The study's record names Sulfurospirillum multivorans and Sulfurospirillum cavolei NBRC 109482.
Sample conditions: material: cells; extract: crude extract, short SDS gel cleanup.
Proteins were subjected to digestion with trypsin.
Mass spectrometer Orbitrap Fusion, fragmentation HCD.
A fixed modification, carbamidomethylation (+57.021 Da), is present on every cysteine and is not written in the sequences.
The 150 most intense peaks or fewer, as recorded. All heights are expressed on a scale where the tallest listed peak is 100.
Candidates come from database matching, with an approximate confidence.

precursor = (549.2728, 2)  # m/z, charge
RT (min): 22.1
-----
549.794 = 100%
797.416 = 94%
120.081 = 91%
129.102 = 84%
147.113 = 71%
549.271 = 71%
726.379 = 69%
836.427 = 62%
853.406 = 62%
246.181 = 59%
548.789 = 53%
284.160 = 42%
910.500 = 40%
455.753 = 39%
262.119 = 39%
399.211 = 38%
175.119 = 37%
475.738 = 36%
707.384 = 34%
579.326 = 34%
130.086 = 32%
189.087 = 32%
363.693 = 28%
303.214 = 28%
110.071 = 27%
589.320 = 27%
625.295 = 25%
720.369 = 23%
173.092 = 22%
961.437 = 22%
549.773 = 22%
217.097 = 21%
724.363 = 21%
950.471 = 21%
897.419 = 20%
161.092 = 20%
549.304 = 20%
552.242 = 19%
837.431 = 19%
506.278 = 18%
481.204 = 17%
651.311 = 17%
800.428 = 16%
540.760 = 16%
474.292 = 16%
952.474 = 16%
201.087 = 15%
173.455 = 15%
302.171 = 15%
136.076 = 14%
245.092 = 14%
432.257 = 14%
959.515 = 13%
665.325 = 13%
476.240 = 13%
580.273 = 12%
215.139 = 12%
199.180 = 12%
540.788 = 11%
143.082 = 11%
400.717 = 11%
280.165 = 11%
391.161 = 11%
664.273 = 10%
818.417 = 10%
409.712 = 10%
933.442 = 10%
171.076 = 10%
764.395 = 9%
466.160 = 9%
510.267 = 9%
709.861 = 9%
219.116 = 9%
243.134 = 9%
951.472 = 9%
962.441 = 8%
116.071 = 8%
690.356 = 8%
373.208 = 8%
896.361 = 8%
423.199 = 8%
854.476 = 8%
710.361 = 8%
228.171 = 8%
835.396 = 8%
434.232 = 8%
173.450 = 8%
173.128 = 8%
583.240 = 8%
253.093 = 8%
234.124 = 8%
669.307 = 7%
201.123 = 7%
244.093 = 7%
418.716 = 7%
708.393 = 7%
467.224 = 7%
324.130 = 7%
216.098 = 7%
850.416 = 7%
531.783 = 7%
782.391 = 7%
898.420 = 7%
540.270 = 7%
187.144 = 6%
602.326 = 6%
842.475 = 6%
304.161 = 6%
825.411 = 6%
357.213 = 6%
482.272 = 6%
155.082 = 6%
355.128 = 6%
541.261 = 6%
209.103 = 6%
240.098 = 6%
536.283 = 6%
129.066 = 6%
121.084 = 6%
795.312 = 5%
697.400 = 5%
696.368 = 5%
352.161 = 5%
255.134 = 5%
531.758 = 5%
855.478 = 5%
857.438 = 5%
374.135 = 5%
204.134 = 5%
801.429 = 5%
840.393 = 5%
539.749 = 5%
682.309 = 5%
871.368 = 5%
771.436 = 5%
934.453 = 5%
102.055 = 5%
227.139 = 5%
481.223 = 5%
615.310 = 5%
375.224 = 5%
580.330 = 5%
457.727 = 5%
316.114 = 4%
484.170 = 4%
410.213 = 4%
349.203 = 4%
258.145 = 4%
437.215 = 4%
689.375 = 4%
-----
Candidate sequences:
1. FNEQFEKR (confidence 0.99)
Modified residues: none; Calculated mass: 1096.5302 Da; Mass error: +0.8 ppm; Bond coverage: 7 of 7; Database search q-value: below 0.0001; Source protein: diguanylate cyclase (SMUL_3103, A0AA86AQ03); Location: 331-338; Protein's organism: Sulfurospirillum multivorans; Precursor neutral mass: 1096.531 Da; Residues whose order the peaks leave open: none
Fragment matches:
* 102.055 = Imm-E
* 120.081 = Imm-F
* 121.084 = Imm-F isotope
* 175.119 = y1
* 234.124 = a2
* 245.092 = b2-NH3
* 262.119 = b2
* 303.214 = y2
* 374.135 = b3-NH3
* 391.161 = b3
* 409.712 = y6-H2O 2+
* 410.213 = y6-H2O 2+ isotope
* 418.716 = y6 2+
* 432.257 = y3
* 467.224 = y7-NH3 2+
* 475.738 = y7 2+
* 476.240 = y7 2+ isotope
* 540.270 = prec-H2O 2+
* 540.760 = prec-NH3 2+
* 541.261 = prec-NH3 2+ isotope
* 549.271 = prec 2+
* 549.773 = prec 2+ isotope
* 579.326 = y4
* 580.330 = y4 isotope
* 689.375 = y5-H2O
* 690.356 = y5-NH3
* 707.384 = y5
* 708.393 = y5 isotope
* 818.417 = y6-H2O
* 836.427 = y6
* 837.431 = y6 isotope
* 933.442 = y7-NH3
* 934.453 = y7-NH3 isotope
* 950.471 = y7
* 951.472 = y7 isotope